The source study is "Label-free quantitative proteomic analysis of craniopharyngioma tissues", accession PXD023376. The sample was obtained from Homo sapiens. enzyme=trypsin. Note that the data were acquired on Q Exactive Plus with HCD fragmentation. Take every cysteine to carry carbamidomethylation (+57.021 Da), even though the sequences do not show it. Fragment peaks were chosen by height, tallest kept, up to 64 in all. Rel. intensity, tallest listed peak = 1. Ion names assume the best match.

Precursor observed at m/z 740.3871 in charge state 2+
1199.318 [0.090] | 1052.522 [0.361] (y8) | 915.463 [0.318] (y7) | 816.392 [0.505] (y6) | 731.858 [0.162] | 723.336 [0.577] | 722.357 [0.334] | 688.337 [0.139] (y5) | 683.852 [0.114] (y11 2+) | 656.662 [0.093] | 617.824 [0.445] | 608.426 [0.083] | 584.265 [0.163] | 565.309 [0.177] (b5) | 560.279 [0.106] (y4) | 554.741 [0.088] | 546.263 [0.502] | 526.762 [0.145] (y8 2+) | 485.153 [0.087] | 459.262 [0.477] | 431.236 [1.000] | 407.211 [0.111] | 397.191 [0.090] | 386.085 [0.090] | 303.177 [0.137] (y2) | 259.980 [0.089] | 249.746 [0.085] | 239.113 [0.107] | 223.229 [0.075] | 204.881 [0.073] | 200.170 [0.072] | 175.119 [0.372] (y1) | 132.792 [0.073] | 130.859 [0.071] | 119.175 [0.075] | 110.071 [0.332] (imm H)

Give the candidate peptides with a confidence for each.
LSNLHVQQQEQR 99%

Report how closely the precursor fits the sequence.
That is an error of +0.4 ppm, since the calculated m/z is 740.3868.

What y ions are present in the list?
y1, y2, y4, y5, y6, y7, y8 and y11.

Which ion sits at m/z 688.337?
That peak, m/z 688.337, is y5: the last 5 residues (QQEQR), charge 1+.

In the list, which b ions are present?
b5.